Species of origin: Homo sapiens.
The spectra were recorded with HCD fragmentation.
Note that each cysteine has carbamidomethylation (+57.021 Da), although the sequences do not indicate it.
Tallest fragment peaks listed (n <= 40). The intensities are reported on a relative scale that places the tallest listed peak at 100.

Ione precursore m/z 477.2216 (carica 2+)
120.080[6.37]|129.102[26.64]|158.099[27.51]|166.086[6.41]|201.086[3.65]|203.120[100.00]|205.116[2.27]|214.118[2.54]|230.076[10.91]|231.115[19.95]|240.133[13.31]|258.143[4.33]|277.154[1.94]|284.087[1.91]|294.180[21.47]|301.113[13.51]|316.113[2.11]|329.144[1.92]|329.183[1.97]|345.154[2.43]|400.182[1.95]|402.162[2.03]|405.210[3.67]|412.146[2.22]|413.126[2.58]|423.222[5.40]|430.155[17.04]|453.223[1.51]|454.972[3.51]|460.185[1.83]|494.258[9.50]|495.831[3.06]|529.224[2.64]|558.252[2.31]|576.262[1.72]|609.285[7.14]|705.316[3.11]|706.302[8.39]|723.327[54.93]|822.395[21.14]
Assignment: MVNDAEKF (99%)
Elemental formula: C41H64N10O14S | Theoretical neutral mass: 952.4324 Da | Precursor mass error: -4.0 ppm | From protein: Endoplasmic reticulum chaperone BiP (HSPA5, P11021) | Protein positions: 541-548 | Taxon: Homo sapiens
Peak annotations: 166.086 y1, 294.180 y2, 423.222 y3, 494.258 y4, 609.285 y5, 723.327 y6, 822.395 y7, 231.115 b2, 345.154 b3, 460.185 b4, 277.154 y2-NH3, 405.210 y3-H2O, 705.316 y6-H2O, 706.302 y6-NH3, 203.120 a2, 201.086 AE internal, 214.118 VN internal, 230.076 ND internal, 240.133 EK-H2O internal, 258.143 EK internal, 301.113 NDA internal, 316.113 DAE internal, 329.144 VND internal, 329.183 AEK internal, 400.182 VNDA internal, 430.155 NDAE internal, 120.080 Imm-F